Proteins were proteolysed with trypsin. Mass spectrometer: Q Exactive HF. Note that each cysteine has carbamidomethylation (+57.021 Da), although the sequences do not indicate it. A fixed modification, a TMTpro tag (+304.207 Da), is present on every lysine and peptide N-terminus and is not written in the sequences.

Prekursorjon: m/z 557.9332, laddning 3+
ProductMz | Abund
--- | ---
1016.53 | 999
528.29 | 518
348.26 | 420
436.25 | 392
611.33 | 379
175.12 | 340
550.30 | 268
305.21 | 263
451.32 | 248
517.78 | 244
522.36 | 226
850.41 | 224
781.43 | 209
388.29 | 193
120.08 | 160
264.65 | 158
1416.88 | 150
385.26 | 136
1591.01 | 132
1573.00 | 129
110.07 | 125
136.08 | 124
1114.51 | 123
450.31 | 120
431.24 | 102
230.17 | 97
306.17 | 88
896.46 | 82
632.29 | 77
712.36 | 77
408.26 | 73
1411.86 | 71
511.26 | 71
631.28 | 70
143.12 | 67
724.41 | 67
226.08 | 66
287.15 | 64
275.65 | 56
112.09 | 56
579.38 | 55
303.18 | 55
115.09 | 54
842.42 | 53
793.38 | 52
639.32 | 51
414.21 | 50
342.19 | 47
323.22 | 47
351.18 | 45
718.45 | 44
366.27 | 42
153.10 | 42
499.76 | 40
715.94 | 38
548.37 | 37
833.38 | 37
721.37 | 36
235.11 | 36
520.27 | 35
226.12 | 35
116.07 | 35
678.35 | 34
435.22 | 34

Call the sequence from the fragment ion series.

Charge 3+ and m/z 557.9332 put the neutral mass of the precursor at 1670.778 Da.

Starting from water plus a proton (19.018), the y series reads from the C-terminus:
y1 175.12: +156.10 = R
y2 303.18: +128.06 = Q
y3 431.24: +128.06 = Q
y4 528.29: +97.05 = P
Last y ion to MH+: 1143.50 = a gap (residues unknown)

b ions, from the N-terminus, starting at a proton (1.007):
b1 436.25: +435.24 = M with the terminal +304.21
b2 550.30: +114.05 = N
b3 678.35: +128.05 = Q
b4 793.38: +115.03 = D
b5 850.41: +57.03 = G

b 850.41 plus y 528.29 differs from the neutral mass plus two protons by 294.09 = tentatively F + M(+15.99), or M + Y, order unknown

So far the sequence reads MNQDG<294.09>PQQR, with masses in place of the unread parts.

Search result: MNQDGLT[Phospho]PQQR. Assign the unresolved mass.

294.09 Da is LT[Phospho], whose residues add up to 294.098.
Peptide mass: 1670.777 Da (calculated).

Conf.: 0.99
Interpreted peaks:
112.09 imm R-NH3
175.12 y1
264.65 y4^2
303.18 y2
305.21 whole tag
306.17 y5-H3PO4^2
408.26 a1
414.21 y3-NH3
431.24 y3
436.25 b1
511.26 y4-NH3
528.29 y4
550.30 b2
611.33 y5-H3PO4
678.35 b3
724.41 y6-H3PO4
781.43 y7-H3PO4
793.38 b4
833.38 b5-NH3
850.41 b5
896.46 y8-H3PO4